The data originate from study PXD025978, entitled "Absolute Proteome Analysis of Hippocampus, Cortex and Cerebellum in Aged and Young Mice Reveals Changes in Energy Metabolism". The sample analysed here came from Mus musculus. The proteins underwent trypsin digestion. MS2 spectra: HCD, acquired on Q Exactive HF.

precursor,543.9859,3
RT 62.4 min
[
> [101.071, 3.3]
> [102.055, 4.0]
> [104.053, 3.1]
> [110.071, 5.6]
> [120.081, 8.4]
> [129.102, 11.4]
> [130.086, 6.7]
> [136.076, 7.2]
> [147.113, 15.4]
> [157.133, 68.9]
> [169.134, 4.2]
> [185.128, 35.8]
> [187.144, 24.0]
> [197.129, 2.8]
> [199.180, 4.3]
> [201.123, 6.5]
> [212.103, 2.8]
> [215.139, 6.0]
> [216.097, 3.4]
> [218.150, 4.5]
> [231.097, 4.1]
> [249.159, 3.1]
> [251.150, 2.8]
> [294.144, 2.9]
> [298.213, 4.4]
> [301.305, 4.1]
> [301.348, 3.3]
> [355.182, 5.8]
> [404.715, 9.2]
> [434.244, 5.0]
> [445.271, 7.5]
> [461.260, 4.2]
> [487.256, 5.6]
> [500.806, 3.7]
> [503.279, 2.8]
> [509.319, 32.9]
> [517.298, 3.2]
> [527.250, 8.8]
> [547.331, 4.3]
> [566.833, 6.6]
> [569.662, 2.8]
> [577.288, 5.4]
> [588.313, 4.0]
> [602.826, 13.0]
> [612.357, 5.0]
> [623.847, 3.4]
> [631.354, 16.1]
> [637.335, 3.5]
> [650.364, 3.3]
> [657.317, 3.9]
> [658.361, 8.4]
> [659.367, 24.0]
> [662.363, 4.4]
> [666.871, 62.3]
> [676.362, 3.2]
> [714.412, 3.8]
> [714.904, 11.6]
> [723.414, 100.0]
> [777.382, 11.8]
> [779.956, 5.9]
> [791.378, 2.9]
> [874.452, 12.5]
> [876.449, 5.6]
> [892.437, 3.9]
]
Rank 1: ALLAEDARFQRLVK
Posterior probability: 99%
Mods: none
Calculated mass: 1628.9362 Da
Error: -0.2 ppm
Intensity explained: 61%
Cleavages seen: 7 of 13
Protein match: FAST kinase domain-containing protein 4 (Tbrg4, Q91YM4)
Organism: Mus musculus
Observed mass: 1628.936 Da
Interpreted peaks: 101.071 immonium Q, 102.055 immonium E, 120.081 immonium F, 129.102 y1-H2O, 130.086 y1-NH3, 147.113 y1, 157.133 a2, 185.128 b2, 298.213 b3, 500.806 y8-NH3 2+, 509.319 y8 2+, 566.833 y9 2+, 631.354 y10 2+, 658.361 y11-NH3 2+, 666.871 y11 2+, 714.412 y12-H2O 2+, 714.904 y12-NH3 2+, 723.414 y12 2+, 779.956 y13 2+